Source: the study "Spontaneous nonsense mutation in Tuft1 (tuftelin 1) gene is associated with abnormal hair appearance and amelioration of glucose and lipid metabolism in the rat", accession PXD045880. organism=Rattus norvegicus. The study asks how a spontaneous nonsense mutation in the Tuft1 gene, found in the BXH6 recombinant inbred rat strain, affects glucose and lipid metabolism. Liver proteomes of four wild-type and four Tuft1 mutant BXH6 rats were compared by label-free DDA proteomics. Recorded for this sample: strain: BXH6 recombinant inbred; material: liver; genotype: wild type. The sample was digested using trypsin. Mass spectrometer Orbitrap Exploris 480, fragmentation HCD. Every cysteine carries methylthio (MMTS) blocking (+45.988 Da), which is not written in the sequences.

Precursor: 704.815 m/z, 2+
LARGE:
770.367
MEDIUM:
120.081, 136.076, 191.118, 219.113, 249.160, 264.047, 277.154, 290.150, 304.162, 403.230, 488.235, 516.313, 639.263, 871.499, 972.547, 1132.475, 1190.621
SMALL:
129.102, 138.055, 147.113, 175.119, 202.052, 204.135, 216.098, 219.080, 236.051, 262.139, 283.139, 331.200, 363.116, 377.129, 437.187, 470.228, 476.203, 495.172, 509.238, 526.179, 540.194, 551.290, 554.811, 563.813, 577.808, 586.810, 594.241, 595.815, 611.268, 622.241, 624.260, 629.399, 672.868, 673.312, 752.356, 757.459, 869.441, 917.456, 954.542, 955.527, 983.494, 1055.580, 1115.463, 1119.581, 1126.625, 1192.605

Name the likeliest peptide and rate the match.
* YLCNVPGQPEDK | 0.99

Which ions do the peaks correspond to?
m/z 147.113: y1 +K
m/z 262.139: y2 +D
m/z 488.235: y4 +PE
m/z 673.312: y6 +GQ
m/z 770.367: y7 +P
m/z 869.441: y8 +V
m/z 1132.475: y10 +CN
m/z 277.154: b2 +YL
m/z 540.194: b4 +CN
m/z 639.263: b5 +V
m/z 129.102: y1-H2O
m/z 470.228: y4-H2O
m/z 752.356: y7-H2O
m/z 622.241: b5-NH3
m/z 249.160: a2
m/z 611.268: a5
m/z 236.051: int CN-CO
m/z 264.047: int CN
m/z 283.139: int PGQ
m/z 363.116: int CNV
m/z 377.129: int LCN
m/z 509.238: int PGQPE
m/z 624.260: int PGQPED
m/z 136.076: imm. Y
Likely also present: AFAM[Oxidation]TNQILVER (2+), giving y1 175.119, b2 219.113, b3 290.150, y2 304.162, y3 403.230, b4 437.187, y4 516.313, y5 629.399, y6 757.459, y7 871.499, y8 972.547, y9 1119.581, y10 1190.621